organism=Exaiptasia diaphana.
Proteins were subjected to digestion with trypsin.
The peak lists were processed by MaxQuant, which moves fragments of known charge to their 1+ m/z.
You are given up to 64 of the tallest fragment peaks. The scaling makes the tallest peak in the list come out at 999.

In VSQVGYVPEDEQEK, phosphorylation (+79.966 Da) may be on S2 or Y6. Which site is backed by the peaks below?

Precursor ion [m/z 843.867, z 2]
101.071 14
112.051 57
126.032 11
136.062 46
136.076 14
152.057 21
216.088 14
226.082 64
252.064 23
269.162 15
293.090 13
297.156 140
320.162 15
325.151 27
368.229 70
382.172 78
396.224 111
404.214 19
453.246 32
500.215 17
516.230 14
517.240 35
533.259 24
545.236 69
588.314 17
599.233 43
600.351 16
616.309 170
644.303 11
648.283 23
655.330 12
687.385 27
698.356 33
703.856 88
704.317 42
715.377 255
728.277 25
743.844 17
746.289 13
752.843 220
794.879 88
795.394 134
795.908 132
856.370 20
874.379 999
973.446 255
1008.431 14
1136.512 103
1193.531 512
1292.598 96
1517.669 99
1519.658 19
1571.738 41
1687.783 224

The modification must be on S2, not on Y6, to fit y9 at 1136.512, y10 at 1193.531 and y11 at 1292.598. S2 is the modified position, so the peptide reads VS(+79.97)QVGYVPEDEQEK.

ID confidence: secure, 99%
Peak labels: 874.379 [y7], 1193.531 [y10], 715.377 [b7-H3PO4], 973.446 [y8], 616.309 [b6-H3PO4], 297.156 [b3-H3PO4], 396.224 [b4-H3PO4], 1136.512 [y9], 1292.598 [y11], 794.879 [parent-H3PO4(2+)], 599.233 [int(PEDEQ)], 453.246 [b5-H3PO4], 728.277 [int(PEDEQE)], 533.259 [y4], 648.283 [y5], 856.370 [y7-H2O], 404.214 [y3], 320.162 [int(VGY)], 136.076 [immonium Y], 101.071 [immonium Q], 516.230 [y4-NH3]